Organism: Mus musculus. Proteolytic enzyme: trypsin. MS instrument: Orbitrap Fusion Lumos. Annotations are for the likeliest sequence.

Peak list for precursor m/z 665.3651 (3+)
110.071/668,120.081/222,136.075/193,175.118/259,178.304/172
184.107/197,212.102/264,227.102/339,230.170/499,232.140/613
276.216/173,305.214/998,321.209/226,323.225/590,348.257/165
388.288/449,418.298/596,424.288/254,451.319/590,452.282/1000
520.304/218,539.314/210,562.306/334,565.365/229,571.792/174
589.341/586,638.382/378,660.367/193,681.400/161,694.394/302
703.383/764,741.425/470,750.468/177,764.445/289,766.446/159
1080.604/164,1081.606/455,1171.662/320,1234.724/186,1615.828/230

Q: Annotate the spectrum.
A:
- Imm-H, 110.071
- Imm-F, 120.081
- y1, 175.118
- y2, 232.140
- whole tag, 305.214
- a1, 424.288
- b1, 452.282
- b2, 589.341
- b3, 703.383
- y7, 741.425
- y10, 1080.604

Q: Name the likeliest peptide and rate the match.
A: [TMTpro]-FHNPNPEIPALLDGR
Probability: 99%